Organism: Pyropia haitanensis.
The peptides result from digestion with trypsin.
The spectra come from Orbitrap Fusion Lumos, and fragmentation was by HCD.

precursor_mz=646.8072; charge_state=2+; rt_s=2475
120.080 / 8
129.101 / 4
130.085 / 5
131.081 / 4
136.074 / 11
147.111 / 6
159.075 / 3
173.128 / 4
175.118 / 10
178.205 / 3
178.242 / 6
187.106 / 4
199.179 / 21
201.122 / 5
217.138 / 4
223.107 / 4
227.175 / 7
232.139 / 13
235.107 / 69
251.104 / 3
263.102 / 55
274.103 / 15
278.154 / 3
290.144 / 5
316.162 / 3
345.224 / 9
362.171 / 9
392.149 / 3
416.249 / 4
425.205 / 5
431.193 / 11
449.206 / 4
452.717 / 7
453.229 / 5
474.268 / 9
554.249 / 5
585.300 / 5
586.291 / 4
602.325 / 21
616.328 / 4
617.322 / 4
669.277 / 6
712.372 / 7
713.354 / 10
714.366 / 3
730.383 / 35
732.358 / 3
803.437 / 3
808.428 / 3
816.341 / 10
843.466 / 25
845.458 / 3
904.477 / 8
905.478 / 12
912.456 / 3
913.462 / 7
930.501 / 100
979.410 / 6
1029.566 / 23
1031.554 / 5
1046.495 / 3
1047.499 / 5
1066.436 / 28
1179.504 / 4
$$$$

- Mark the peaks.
  y1 +K = 147.111, y3 +YD = 425.205, y4 +E = 554.249, y5 +D = 669.277, y6 +F = 816.341, y7 +Y = 979.410, y8 +S = 1066.436, y9 +L = 1179.504, b2 +LL = 227.175, y1-H2O = 129.101, y1-NH3 = 130.085, a2 = 199.179, immonium F = 120.080, immonium Y = 136.074

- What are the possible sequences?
  LLSYFDEYDK
Estimated probability: 0.99
Other contenders: -
Probable second peptide in the scan: DFVSLQQEIGR/2 at m/z 646.34, with y1 = 175.118, y2 = 232.139, b2 = 263.102, y3 = 345.224, b3 = 362.171, b4 = 449.206, y4 = 474.268, y5 = 602.325, y6 = 730.383, y7 = 843.466, y8 = 930.501, y9 = 1029.566